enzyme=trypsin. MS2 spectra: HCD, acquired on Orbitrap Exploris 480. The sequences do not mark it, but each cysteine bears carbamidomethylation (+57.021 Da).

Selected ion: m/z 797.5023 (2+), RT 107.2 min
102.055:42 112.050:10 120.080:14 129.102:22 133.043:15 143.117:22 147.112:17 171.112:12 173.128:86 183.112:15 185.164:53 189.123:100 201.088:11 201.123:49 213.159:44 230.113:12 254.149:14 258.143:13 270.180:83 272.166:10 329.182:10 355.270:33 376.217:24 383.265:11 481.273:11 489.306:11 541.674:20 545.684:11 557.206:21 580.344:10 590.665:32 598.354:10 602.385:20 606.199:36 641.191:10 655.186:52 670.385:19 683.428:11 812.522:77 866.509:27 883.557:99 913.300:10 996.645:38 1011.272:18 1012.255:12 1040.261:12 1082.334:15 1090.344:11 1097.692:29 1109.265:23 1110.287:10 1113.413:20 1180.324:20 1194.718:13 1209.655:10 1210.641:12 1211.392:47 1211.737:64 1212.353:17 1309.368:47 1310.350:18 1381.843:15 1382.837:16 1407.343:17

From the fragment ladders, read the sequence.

Precursor record: m/z 797.5023 | charge 2+ | neutral mass 1592.990 Da.

Reading the y ions from the C-terminus, with water plus a proton (19.018) as the start:
y1 147.112: +128.094 = K
y3 376.217: +229.105 = possibly Q + T (order not shown)
y4 489.306: +113.089 = L/I
y5 602.385: +113.079 = L/I
y7 812.522: +210.137 = possibly L/I + P (order not shown)
y8 883.557: +71.035 = A
y9 996.645: +113.088 = L/I
y10 1097.692: +101.047 = T
y11 1211.737: +114.045 = N
y13 1381.843: +170.106 = possibly A + V, or G + L/I (order not shown)
From the last y ion up to MH+: 212.15 = possibly L/I + V (order not shown)

The b ions, taken from the N-terminus, build up from a proton (1.007):
b2 213.159: +212.152 = possibly L/I + V (order not shown)
b3 270.180: +57.021 = G
b4 383.265: +113.085 = L/I
b6 598.354: +215.089 = possibly N + T, or Q + S (order not shown)

That gives <212.152>GLNTLA<210.137>LL<229.105>K; these steps do not settle the rest. I and L are not distinguished.

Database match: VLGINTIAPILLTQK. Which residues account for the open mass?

Gap 212.152 -> VL (212.152)
Gap 210.137 -> PI (210.137)
Gap 229.105 -> TQ (229.106)
Total: 1592.987 Da calculated, 1592.990 Da from the precursor.

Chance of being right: 99%
Peak annotations: y(8) 883.557; b(3) 270.180; y(7) 812.522; y(11) 1211.737; a(2) 185.164; b(2) 213.159; y(9) 996.645; a(4) 355.270; y(10) 1097.692; y(3) 376.217; y(1)-H2O 129.102; y(5) 602.385; y(1) 147.112; y(13) 13C 1382.837; y(13) 1381.843; y(11)-NH3 1194.718; y(2)-NH3 258.143; b(4) 383.265; y(4) 489.306; b(6)-H2O 580.344; b(6) 598.354; internal-INT 329.182